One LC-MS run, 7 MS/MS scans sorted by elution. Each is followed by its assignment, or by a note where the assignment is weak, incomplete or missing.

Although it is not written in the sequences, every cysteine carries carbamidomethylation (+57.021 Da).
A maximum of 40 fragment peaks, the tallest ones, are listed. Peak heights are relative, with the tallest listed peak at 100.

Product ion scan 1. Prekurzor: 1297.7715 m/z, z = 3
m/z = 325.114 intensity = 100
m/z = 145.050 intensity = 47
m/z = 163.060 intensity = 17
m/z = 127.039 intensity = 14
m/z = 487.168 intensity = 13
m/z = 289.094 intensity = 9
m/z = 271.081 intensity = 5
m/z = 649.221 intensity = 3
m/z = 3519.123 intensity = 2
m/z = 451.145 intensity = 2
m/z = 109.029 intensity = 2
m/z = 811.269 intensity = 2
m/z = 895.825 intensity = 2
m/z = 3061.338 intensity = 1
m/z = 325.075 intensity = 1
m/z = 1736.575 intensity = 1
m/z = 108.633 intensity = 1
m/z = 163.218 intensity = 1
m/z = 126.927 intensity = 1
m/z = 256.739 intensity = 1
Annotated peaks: no assignments
Putative peptide: not identified

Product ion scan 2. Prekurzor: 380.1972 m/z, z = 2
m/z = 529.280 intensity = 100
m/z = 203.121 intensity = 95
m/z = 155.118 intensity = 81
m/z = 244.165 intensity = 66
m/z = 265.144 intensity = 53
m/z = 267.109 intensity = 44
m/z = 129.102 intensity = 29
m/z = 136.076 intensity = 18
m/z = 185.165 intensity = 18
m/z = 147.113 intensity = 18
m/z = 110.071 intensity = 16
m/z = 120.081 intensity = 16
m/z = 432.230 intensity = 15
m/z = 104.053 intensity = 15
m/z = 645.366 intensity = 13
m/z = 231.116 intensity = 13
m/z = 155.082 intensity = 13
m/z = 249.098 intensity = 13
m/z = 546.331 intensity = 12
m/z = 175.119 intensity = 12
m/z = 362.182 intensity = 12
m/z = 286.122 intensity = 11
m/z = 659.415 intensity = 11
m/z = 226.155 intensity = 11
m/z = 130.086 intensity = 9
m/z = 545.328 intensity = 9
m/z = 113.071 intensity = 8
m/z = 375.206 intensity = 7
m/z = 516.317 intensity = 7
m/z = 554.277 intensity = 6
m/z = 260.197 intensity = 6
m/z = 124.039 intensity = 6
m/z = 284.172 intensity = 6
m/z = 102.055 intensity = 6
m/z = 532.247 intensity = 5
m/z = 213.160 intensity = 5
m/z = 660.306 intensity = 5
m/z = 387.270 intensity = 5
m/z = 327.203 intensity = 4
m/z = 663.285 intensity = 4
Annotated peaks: 147.113: y1, 244.165: y2, 375.206: y3, 432.230: y4, 529.280: y5, 265.144: y5 2+, 231.116: b2, 129.102: y1-H2O, 130.086: y1-NH3, 226.155: y2-H2O, 203.121: a2, 155.082: int PG, 286.122: int MPG, 104.053: M immonium
Putative peptide: VMPGMPK
Probability correct: 0.95
Calculated monoisotopic mass: 758.3819 Da
Error: -2.7 ppm

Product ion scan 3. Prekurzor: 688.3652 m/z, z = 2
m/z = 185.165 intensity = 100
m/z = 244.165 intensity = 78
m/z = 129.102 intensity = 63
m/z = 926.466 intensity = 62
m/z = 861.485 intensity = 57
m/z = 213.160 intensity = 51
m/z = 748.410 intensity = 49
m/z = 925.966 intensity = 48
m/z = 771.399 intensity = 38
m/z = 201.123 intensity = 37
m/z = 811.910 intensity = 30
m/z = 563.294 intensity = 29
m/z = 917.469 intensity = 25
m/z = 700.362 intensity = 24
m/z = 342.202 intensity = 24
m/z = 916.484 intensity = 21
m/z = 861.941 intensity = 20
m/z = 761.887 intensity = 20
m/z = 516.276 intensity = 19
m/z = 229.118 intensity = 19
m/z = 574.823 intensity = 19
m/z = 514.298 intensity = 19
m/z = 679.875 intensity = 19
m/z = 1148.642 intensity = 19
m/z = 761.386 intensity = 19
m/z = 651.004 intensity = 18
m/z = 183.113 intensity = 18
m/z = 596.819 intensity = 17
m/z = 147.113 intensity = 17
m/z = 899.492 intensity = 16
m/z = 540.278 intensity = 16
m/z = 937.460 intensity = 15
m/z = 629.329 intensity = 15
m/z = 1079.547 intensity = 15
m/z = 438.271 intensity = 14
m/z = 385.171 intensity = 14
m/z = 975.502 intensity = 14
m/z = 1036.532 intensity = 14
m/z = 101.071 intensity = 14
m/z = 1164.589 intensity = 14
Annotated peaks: 147.113: y1, 748.410: y7, 861.485: y8, 899.492: b10, 129.102: y1-H2O, 514.298: y10-H2O 2+, 629.329: y13-NH3 2+, 101.071: Q immonium
Putative peptide: TGDGLALAISQAMK
Probability correct: 0.70
Probable second peptide in the scan: IVEVTHEEVQKAADAAQPK/3 at m/z 688.36, with 213.160: b2, 244.165: y2, 342.202: b3, 700.362: y7, 771.399: y8, 937.460: b8, 1036.532: b9, 1164.589: b10

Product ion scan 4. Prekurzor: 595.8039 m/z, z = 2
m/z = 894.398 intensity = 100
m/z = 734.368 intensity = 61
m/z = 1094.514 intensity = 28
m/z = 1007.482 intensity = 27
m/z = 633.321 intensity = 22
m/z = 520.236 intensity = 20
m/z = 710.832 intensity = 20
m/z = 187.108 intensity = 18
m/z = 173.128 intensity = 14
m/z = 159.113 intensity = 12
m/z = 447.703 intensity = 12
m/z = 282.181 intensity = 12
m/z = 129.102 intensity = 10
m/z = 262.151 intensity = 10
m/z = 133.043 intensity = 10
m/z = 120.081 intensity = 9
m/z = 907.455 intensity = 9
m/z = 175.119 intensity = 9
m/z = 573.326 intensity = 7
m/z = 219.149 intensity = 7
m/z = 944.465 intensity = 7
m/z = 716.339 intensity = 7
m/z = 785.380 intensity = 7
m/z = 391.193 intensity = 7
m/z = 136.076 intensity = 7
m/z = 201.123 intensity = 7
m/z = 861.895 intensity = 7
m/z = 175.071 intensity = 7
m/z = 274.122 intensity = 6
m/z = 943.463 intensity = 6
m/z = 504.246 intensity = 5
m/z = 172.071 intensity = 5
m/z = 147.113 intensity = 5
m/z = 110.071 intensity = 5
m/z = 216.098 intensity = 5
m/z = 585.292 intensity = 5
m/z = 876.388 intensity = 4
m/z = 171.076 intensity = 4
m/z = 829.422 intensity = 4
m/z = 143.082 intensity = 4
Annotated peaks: no assignments
Putative peptide: unknown

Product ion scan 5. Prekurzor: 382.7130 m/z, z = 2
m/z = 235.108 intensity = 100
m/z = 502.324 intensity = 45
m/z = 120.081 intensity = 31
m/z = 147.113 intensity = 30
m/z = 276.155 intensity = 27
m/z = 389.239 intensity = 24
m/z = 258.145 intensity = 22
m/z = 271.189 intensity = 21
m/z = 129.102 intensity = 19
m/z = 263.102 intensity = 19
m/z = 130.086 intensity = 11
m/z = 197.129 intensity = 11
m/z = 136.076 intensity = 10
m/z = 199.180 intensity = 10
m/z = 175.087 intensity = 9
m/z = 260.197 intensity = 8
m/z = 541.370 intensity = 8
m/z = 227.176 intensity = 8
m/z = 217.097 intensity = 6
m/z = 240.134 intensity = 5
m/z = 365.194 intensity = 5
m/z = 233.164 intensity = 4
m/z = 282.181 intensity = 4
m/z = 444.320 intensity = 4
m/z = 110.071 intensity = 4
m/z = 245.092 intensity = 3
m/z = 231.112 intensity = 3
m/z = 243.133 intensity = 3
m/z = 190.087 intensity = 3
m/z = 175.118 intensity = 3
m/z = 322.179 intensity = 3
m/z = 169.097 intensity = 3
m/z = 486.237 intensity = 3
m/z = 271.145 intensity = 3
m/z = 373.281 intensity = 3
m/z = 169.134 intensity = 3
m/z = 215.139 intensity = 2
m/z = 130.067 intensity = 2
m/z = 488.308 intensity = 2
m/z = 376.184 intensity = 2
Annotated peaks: no assignments
Putative peptide: unidentified

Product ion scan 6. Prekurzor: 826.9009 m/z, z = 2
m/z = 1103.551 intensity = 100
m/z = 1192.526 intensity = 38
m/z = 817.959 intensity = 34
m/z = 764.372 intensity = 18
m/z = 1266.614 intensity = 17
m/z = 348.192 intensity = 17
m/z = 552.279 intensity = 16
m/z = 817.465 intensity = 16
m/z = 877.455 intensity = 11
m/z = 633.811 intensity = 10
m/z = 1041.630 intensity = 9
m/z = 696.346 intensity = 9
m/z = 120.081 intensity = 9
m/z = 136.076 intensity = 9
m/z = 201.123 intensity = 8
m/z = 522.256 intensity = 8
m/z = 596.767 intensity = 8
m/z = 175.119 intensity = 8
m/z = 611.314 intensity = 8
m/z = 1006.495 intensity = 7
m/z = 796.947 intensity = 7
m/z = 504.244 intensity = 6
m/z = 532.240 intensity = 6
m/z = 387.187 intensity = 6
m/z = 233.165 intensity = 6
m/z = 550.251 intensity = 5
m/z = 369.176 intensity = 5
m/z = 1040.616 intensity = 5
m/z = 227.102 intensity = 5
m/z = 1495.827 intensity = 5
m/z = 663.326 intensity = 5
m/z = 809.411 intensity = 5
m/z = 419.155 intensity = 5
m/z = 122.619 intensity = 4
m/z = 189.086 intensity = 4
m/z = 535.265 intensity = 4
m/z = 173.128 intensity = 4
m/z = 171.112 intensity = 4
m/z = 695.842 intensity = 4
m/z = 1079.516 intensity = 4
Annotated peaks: 175.119: y1, 535.265: y4, 1192.526: y10, 596.767: y10 2+, 201.123: b2, 348.192: b3, 173.128: a2, 120.081: F immonium
Putative peptide: SIFIPETSENSCIR
Probability correct: 0.90
Calculated monoisotopic mass: 1651.7876 Da
Error: -0.2 ppm

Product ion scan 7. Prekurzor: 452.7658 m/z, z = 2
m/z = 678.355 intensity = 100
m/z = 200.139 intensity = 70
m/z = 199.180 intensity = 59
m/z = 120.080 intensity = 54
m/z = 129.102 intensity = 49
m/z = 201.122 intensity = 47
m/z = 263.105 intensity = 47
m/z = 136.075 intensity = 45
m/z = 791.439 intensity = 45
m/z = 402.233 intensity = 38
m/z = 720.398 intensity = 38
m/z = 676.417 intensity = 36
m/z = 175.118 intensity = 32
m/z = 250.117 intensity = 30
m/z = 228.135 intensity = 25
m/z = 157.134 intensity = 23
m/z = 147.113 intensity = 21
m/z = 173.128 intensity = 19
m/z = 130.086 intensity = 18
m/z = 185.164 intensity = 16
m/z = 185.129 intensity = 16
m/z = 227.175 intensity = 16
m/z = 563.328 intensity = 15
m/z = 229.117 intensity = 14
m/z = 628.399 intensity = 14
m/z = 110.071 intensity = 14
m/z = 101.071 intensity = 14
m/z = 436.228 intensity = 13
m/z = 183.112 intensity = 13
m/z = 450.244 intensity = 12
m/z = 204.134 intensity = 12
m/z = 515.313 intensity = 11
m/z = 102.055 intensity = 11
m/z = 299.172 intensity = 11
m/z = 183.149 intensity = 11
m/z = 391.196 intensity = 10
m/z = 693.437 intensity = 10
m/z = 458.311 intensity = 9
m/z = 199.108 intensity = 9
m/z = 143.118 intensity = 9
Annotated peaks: no assignments
Putative peptide: no peptide assigned

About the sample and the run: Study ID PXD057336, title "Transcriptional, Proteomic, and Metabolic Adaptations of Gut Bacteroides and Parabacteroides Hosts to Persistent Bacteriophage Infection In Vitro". Pellets and lyophilized supernatants were lysed in SDS/TEAB, reduced with DTT, alkylated with IAA and trypsin-digested on S-Trap columns. 1D nanoLC-MS/MS ran on a 75 cm C18 column with a 140 min gradient on an Orbitrap Exploris 480, top-15 DDA. Enzyme: trypsin. MS/MS on Orbitrap Exploris 480, fragmentation by HCD.